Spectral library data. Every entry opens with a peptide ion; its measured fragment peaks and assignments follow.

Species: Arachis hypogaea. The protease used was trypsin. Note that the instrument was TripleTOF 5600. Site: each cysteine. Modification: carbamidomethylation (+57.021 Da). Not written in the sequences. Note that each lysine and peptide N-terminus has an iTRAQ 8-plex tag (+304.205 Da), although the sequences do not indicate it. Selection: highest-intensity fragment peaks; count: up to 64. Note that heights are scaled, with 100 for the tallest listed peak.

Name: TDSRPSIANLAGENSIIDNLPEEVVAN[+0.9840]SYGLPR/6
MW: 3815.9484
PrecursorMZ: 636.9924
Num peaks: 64
110.071 26
136.074 73 immonium Y
141.098 22
145.100 20
159.082 20
175.118 50 y(1)
183.113 20
183.154 20
185.094 21
187.070 33 int(GE)
199.106 56 int(PE-CO)
201.120 22
201.176 22
201.186 39
223.108 26
227.104 94 int(PE)
229.117 28 int(ID)
255.089 47
255.145 86 y(2)-NH3
259.088 36
269.158 21
272.170 42 y(2)
315.164 19 int(NSI)
343.164 28
356.144 86 int(PEE)
385.259 20 y(3)
418.281 20
427.209 31
442.275 100 y(4)
455.215 53 int(PEEV)
521.261 20
521.286 62 b(2)
531.301 26 b(7)++
554.278 19 int(PEEVV)
605.335 43 y(5)
605.352 23
623.814 19
662.361 21
692.349 27
692.380 48 y(6)
693.360 28
715.899 22 b(11)++
726.383 48
729.381 23
790.367 22 y(7)-NH3
807.394 37 y(7)
807.417 23
878.406 29
878.434 50 y(8)
887.521 42
942.444 23
977.485 34
1033.594 31
1132.627 59 b(8)
1205.601 25 y(11)
1218.681 27
1246.649 92 b(9)
1246.700 47
1247.679 36
1331.750 26 a(10)
1359.747 65 b(10)
1487.796 33 b(12)
1616.797 22
1730.900 33 b(14)
Estimated confidence: 90%